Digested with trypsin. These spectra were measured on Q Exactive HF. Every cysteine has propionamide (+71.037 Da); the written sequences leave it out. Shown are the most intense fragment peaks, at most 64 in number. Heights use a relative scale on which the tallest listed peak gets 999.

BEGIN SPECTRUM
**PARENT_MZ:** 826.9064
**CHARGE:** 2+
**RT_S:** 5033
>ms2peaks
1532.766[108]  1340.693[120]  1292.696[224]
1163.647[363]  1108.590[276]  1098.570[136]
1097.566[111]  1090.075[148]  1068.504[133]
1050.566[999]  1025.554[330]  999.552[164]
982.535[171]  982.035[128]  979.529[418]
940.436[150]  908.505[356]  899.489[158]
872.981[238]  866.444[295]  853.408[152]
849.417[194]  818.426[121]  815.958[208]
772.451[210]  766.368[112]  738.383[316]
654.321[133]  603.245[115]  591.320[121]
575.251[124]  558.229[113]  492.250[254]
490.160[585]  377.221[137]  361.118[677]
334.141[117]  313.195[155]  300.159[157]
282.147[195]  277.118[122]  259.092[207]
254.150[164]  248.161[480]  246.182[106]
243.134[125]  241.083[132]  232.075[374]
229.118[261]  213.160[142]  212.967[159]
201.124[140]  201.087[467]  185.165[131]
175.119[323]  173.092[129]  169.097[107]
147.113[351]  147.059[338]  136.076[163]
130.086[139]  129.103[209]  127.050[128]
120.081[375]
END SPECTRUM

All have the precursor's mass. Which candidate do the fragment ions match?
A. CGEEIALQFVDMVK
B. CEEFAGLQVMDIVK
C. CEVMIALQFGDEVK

Answer A: CGEEIALQFVDMVK. Looking at matched b and y ions, we get 15 for A, 2 for B and 2 for C.

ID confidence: 99%
Fragment ions:
| m/z | ion |
|---|---|
| 147.11 | y1+ |
| 246.18 | y2+ |
| 377.22 | y3+ |
| 492.25 | y4+ |
| 591.32 | y5+ |
| 738.38 | y6+ |
| 866.44 | y7+ |
| 979.53 | y8+ |
| 1050.57 | y9+ |
| 1163.65 | y10+ |
| 1292.70 | y11+ |
| 232.08 | b2+ |
| 361.12 | b3+ |
| 490.16 | b4+ |
| 603.25 | b5+ |
| 129.10 | y1-H2O+ |
| 130.09 | y1-NH3+ |
| 849.42 | y7-NH3+ |
| 147.06 | a1+ |
| 575.25 | a5+ |
| 241.08 | int. EE-H2O |
| 243.13 | int. EI |
| 259.09 | int. EE |
| 120.08 | Imm-F |